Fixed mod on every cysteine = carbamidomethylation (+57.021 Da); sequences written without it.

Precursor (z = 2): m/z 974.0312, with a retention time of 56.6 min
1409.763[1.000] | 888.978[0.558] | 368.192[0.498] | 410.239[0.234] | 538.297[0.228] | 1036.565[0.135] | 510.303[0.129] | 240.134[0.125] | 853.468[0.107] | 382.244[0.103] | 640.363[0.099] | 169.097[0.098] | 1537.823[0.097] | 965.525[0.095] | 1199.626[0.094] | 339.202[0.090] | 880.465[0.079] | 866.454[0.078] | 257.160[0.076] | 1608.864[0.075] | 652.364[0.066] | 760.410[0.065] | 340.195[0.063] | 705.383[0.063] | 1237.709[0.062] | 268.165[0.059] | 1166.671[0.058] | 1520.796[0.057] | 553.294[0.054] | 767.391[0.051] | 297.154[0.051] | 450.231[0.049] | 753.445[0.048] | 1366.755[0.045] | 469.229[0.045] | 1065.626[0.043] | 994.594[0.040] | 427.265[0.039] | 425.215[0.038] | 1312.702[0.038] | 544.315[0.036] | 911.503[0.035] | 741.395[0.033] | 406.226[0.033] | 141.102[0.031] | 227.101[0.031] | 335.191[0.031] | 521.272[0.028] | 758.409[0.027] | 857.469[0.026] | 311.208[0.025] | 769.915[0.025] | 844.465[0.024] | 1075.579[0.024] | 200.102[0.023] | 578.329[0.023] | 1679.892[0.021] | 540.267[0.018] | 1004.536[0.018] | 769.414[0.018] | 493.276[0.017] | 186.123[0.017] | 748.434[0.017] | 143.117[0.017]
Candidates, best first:
- GLPAAQPLYAVVDVFASTK (99%)
Elemental formula: C91H143N21O26 | Calculated mass: 1946.0513 Da | Precursor mass error: -1.8 ppm | Share of listed intensity explained: 81% | Backbone bonds with an ion: 15 of 18 | Neutral mass: 1946.048 Da
Peak identities:
1409.763[1.000] (y13) | 888.978[0.558] (y17^2) | 368.192[0.498] (int(PAAQ)) | 410.239[0.234] (b5) | 538.297[0.228] (b6) | 1036.565[0.135] (y10) | 510.303[0.129] (a6) | 240.134[0.125] (int(PAA)) | 853.468[0.107] (?) | 382.244[0.103] (a5) | 640.363[0.099] (?) | 169.097[0.098] (int(PA)) | 1537.823[0.097] (y14) | 965.525[0.095] (y9) | 1199.626[0.094] (y11) | 339.202[0.090] (b4) | 880.465[0.079] (y17-NH3^2) | 866.454[0.078] (y8) | 257.160[0.076] (?) | 1608.864[0.075] (y15) | 652.364[0.066] (y6) | 760.410[0.065] (y14-H2O^2) | 340.195[0.063] (?) | 705.383[0.063] (y13^2) | 1237.709[0.062] (?) | 268.165[0.059] (b3) | 1166.671[0.058] (?) | 1520.796[0.057] (y14-NH3) | 553.294[0.054] (y5) | 767.391[0.051] (y7) | 297.154[0.051] (int(AQP)) | 450.231[0.049] (?) | 753.445[0.048] (?) | 1366.755[0.045] (?) | 469.229[0.045] (?) | 1065.626[0.043] (?) | 994.594[0.040] (?) | 427.265[0.039] (?) | 425.215[0.038] (?) | 1312.702[0.038] (y12) | 544.315[0.036] (int(PLYAV)) | 911.503[0.035] (b9) | 741.395[0.033] (?) | 406.226[0.033] (y4) | 141.102[0.031] (int(PA-CO)) | 227.101[0.031] (?) | 335.191[0.031] (y3) | 521.272[0.028] (b6-NH3) | 758.409[0.027] (?) | 857.469[0.026] (?) | 311.208[0.025] (a4) | 769.915[0.025] (y14^2+i) | 844.465[0.024] (?) | 1075.579[0.024] (?) | 200.102[0.023] (int(AQ)) | 578.329[0.023] (int(PAAQPL)) | 1679.892[0.021] (y16) | 540.267[0.018] (?) | 1004.536[0.018] (?) | 769.414[0.018] (y14^2) | 493.276[0.017] (?) | 186.123[0.017] (?) | 748.434[0.017] (b8) | 143.117[0.017] (a2)

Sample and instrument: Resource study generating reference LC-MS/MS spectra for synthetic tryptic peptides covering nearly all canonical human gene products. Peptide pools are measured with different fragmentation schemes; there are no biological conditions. Experimental condition: run type: standard. Note that fragmentation was by HCD. Source: synthetic peptides.